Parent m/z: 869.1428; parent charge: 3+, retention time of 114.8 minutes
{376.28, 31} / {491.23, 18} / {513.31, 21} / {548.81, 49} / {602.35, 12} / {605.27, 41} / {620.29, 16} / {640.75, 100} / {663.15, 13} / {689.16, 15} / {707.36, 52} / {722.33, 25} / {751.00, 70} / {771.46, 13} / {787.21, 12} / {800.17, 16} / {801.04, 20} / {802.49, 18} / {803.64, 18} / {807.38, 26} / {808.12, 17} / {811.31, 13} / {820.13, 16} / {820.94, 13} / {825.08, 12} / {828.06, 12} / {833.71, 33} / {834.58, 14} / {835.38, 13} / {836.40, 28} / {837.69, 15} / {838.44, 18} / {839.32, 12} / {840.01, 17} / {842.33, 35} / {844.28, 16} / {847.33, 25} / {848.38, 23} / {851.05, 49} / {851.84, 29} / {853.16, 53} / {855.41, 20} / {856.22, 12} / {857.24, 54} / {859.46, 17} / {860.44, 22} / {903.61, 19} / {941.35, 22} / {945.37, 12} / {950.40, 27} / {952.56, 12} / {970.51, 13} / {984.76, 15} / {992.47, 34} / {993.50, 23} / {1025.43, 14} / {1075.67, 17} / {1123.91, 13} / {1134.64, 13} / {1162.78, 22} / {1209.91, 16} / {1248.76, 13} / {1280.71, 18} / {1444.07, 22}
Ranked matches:
- (+229.16)-VINEPTAAALAYGLDK(+42.01)SEDK(+229.16), probable, 90%
Mods: a TMT 6/10/11-plex tag on the N-terminus, acetylation on K16 and a TMT 6/10/11-plex tag on K20
Elemental formula: C110[13C]8H191N25[15N]2O38
Monoisotopic mass: 2604.4052 Da
Mass error: +0.5 ppm
Explained intensity: 41%
Backbone bonds with an ion: 9 of 19
Protein match: Stress-70 protein, mitochondrial (HSPA9, P38646)
Protein positions: 219-238
Observed mass: 2604.407 Da
Order taken from the database: V1-A9, Y12-G13, D15-K16
Ion assignments: {"y1": 376.28, "y2": 491.23, "b9^2": 548.81, "y3-18": 602.35, "b10^2": 605.27, "y3": 620.29, "b11^2": 640.75, "y4": 707.36, "b12^2 or y18^3": 722.33, "b13^2": 751.00, "b14^2": 807.38, "y14-18^2": 853.16, "y5-18": 859.46, "y5-17": 860.44, "y15-18^2": 903.61, "b17-18^2": 984.76, "y6": 992.47, "b11": 1280.71}

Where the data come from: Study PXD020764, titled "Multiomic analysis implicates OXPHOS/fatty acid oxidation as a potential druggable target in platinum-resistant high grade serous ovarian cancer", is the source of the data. Sample origin: Homo sapiens. Sample conditions: material: cells; health: high grade serous ovarian cancer; extract: acetyl-lysine peptide enrichment (acetylome); multiplexed conditions: cell line pairs (platinum-sensitive and resistant), carboplatin 8 h, 24 h or vehicle, plus bridge channel. Proteins were proteolysed with trypsin. For these measurements the instrument was Orbitrap Fusion and fragmentation was done by CID. MS2 resolution: low (0.5 m/z tolerance).